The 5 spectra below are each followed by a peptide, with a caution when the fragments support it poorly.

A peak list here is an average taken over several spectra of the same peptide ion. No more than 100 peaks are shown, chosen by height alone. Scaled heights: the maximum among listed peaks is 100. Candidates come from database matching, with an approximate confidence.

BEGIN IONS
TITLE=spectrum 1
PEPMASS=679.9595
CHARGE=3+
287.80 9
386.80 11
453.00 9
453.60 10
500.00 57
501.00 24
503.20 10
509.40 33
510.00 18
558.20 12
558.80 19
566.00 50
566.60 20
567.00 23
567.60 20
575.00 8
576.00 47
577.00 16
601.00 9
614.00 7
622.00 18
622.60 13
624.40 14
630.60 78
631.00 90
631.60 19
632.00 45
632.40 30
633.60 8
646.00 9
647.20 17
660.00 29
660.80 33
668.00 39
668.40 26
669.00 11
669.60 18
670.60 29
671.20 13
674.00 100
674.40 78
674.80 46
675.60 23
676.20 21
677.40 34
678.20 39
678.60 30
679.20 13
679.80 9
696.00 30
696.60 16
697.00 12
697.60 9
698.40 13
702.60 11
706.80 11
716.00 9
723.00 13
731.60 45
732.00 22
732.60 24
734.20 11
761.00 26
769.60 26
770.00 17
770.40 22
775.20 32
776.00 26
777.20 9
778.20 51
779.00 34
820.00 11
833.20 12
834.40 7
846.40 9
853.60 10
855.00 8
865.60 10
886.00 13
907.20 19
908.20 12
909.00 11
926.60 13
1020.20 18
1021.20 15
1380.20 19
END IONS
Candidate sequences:
* ADFGGQAMELNEDC(cam)PDLR: 99%
Modifications: carbamidomethylation on C14
Annotated peaks:
m/z 674.00: precursor-H2O+++
m/z 631.00: y10++
m/z 500.00: y4+
m/z 778.20: b8+
m/z 566.00: y9++
m/z 576.00: b6+
m/z 731.60: y12++
m/z 775.20: y6+
m/z 632.40: b12++
m/z 696.00: y11++
m/z 660.00: y5+
m/z 769.60: b14++
m/z 501.00: y4+ 13C
m/z 907.20: b9+
m/z 1020.20: b10+
m/z 647.20: b7+
m/z 577.00: b6+ 13C
m/z 1021.20: b10+ 13C
m/z 926.60: y16++
m/z 908.20: b9+ 13C

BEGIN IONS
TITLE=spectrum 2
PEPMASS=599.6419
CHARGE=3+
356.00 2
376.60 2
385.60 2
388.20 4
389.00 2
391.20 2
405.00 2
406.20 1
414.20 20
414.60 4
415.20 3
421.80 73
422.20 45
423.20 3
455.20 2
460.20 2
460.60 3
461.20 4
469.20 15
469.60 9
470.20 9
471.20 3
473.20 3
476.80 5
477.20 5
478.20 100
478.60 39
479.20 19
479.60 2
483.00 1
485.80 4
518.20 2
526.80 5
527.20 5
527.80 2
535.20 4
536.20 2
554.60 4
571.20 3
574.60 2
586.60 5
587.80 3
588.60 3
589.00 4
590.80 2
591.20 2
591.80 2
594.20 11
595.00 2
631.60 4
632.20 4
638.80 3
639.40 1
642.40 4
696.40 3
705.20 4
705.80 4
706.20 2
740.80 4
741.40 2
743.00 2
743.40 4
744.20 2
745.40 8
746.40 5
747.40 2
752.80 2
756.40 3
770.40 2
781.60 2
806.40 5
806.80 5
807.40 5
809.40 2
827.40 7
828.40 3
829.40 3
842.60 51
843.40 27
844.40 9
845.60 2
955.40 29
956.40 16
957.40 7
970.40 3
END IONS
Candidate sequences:
* GQMRPDAAQPPIFGPSK: 99%
Modifications: none
Annotated peaks:
m/z 478.20: b9++
m/z 421.80: y8++
m/z 842.60: y8+
m/z 955.40: b9+
m/z 843.40: y8+ 13C
m/z 414.20: b8++
m/z 956.40: b9+ 13C
m/z 469.20: b9-H2O++
m/z 745.40: y7+
m/z 827.40: b8+
m/z 746.40: y7+ 13C
m/z 535.20: y5+
m/z 388.20: y4+
m/z 756.40: b7+
m/z 828.40: b8+ 13C
m/z 473.20: b4+
m/z 536.20: y5+ 13C

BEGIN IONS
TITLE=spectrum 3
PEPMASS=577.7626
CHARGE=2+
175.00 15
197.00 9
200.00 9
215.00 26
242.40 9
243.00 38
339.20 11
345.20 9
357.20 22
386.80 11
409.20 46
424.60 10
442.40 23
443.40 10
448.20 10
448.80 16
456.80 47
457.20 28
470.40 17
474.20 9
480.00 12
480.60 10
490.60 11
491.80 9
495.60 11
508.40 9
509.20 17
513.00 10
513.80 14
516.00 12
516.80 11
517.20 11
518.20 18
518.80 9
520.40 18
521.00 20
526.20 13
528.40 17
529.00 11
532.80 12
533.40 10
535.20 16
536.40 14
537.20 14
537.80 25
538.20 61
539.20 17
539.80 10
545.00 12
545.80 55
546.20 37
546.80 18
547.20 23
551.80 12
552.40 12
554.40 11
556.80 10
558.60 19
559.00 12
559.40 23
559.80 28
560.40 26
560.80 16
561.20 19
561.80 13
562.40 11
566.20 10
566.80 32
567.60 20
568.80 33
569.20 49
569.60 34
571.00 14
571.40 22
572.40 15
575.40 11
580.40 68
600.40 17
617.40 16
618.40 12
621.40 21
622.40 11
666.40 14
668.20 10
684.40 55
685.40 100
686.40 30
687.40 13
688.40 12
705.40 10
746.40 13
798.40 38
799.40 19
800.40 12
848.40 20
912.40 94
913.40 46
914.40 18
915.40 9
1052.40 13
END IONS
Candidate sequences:
* LENLM(ox)ESM(ox)R: 99%
Modifications: oxidation on M5 and oxidation on M8
Species: Danio rerio
Annotated peaks:
m/z 685.40: y5+
m/z 912.40: y7+
m/z 538.20: y4+
m/z 569.20: precursor-H2O++
m/z 456.80: y7++
m/z 409.20: y3+
m/z 913.40: y7+ 13C
m/z 798.40: y6+
m/z 243.00: b2+
m/z 569.60: precursor-NH3++
m/z 686.40: y5+ 13C
m/z 357.20: b3+
m/z 799.40: y6+ 13C
m/z 539.20: y4+ 13C
m/z 617.40: b5+
m/z 746.40: b6+
m/z 339.20: b3-H2O+
m/z 668.20: y5-NH3+

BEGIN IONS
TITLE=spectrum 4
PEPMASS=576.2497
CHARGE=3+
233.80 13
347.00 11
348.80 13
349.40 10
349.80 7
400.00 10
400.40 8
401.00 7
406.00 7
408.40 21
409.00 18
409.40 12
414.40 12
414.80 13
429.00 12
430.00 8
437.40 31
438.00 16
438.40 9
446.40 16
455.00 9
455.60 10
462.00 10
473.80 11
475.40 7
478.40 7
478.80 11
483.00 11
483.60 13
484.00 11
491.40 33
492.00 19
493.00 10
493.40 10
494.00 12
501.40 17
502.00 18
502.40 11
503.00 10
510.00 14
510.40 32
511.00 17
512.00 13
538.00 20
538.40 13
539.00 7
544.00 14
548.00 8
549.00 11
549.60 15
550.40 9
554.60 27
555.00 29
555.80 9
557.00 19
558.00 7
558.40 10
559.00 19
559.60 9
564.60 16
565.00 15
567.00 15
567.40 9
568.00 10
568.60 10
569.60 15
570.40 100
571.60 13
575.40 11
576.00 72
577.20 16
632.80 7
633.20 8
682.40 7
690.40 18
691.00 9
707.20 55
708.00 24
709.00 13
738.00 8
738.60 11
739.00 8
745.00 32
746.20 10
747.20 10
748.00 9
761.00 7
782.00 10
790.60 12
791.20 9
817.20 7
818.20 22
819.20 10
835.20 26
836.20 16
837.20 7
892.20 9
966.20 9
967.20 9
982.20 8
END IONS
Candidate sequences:
* FSHGQGMM(ox)QMNDLSK: 50%
* FSHGQGM(ox)MQMNDLSK: 45%
Species: Danio rerio
Annotated peaks (top candidate):
m/z 570.40: precursor-H2O+++
m/z 707.20: y6+
m/z 491.40: y8++
m/z 510.40: b9++
m/z 745.00: b7+
m/z 437.40: b8-H2O++
m/z 835.20: y7+
m/z 557.00: b5+ or y9++
m/z 836.20: y7+ 13C
m/z 233.80: y2+
m/z 429.00: b4+
m/z 790.60: b14++ or y14++
m/z 347.00: y3+
m/z 747.20: b13++ or y13++
m/z 462.00: y4+
m/z 892.20: b8+
m/z 982.20: y8+
m/z 633.20: b11++
m/z 817.20: y7-H2O+

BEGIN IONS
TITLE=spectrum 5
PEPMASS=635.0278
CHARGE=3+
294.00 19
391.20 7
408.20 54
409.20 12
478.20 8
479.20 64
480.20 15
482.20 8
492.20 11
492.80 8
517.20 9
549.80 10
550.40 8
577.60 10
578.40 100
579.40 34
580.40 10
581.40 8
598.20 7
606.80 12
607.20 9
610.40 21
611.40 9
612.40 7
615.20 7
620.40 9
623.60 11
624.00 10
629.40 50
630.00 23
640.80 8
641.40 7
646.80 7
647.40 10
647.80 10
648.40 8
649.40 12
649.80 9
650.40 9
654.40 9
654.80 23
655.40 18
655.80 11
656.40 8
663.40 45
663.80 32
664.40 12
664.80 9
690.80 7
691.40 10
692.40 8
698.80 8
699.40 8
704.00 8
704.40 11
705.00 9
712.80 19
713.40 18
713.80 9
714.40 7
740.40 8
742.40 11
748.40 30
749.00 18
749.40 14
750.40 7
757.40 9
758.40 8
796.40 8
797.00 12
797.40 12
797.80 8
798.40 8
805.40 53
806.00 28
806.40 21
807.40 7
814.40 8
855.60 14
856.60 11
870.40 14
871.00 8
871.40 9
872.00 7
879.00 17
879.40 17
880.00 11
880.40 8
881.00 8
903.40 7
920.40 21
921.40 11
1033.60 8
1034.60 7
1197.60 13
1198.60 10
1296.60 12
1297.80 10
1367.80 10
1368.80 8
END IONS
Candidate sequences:
* KDPVGLFLLDNIVANFK: 99%
Modifications: none
Annotated peaks:
m/z 578.40: y5+
m/z 479.20: y4+
m/z 408.20: y3+
m/z 805.40: y7+
m/z 663.40: b12++
m/z 579.40: y5+ 13C
m/z 748.40: b14++
m/z 610.40: b6+
m/z 920.40: y8+
m/z 712.80: b13++
m/z 294.00: y2+
m/z 879.00: b16++ or y16-H2O++
m/z 409.20: y3+ 13C
m/z 606.80: b11++
m/z 921.40: y8+ 13C
m/z 492.20: b9++
m/z 549.80: b10++
m/z 647.40: y11++
m/z 691.40: y6+
m/z 611.40: b6+ 13C
m/z 757.40: b7+
m/z 517.20: y9++
m/z 654.40: b12-H2O++
m/z 796.40: b15-H2O++
m/z 1033.60: y9+
m/z 704.00: y12++ or b13-H2O++
m/z 903.40: y8-NH3+
m/z 391.20: y3-NH3+

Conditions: Biological source: Danio rerio. Fragmentation = CID. Fragments were measured at unit resolution, so match them within 0.5 m/z.